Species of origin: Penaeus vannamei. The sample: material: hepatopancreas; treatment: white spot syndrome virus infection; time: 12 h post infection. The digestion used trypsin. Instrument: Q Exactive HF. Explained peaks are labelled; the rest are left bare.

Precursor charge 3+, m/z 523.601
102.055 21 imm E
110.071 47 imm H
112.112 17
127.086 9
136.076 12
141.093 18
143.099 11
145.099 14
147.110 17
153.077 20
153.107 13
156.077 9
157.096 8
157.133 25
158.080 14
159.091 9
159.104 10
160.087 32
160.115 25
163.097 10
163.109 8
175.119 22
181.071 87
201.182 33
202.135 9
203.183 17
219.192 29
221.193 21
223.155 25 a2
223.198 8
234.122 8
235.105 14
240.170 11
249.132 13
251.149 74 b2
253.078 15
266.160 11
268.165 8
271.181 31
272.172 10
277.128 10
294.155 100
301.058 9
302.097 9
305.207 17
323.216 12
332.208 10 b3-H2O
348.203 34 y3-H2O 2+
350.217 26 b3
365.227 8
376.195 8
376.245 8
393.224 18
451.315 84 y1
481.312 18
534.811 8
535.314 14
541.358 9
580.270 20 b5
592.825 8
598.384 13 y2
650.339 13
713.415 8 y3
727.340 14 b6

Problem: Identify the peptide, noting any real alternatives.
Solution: LHVDDFEDFK[+304.2054] - 99%

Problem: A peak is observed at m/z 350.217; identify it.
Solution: m/z 350.217 is labelled b3, which refers to the first 3 residues (LHV), charge 1+.